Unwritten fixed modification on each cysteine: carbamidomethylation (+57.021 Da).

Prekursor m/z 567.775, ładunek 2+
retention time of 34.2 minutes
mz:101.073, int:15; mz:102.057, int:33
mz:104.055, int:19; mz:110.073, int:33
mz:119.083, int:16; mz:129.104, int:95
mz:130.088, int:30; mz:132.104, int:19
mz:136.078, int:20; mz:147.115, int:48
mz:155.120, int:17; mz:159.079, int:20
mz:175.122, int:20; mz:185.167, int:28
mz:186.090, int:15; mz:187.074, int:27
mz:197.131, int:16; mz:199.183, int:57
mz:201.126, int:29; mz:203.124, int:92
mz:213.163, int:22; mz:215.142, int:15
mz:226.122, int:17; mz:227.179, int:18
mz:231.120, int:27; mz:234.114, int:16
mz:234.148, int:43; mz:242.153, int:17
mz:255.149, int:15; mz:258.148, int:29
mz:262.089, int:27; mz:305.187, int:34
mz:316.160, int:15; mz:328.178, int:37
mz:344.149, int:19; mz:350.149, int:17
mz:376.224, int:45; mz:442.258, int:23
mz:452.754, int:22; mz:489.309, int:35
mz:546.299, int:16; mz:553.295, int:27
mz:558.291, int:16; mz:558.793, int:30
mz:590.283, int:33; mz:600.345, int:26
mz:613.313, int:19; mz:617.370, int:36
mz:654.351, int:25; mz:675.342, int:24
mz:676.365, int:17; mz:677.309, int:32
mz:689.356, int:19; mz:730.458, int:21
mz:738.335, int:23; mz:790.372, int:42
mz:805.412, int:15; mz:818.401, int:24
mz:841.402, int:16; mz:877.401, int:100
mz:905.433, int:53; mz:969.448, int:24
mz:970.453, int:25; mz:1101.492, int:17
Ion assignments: {"102.057": "imm E", "175.122": "y1", "258.148": "b3", "546.299": "y4", "675.342": "y5", "790.372": "y6", "877.401": "y7"}
Top candidate: SGLSDEEIER (prob. 90%)
Modifications: none
Monoisotopic mass: 1133.5200 Da
Protein's organism: Carnobacterium maltaromaticum
Measured neutral mass: 1133.535 Da
Peptide ends: one end was not made by the enzyme

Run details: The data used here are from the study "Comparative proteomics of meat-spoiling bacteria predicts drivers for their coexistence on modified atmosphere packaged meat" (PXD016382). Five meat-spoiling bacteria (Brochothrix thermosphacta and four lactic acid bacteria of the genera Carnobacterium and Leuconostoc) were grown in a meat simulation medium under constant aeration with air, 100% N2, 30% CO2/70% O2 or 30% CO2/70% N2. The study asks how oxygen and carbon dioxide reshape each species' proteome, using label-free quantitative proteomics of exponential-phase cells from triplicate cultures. Sample conditions: material: bacterial cells; medium: meat simulation medium; time: exponential growth phase. The protein sample was treated with trypsin for digestion. The fragmentation method was HCD, and the measurements were made on Q Exactive HF-X.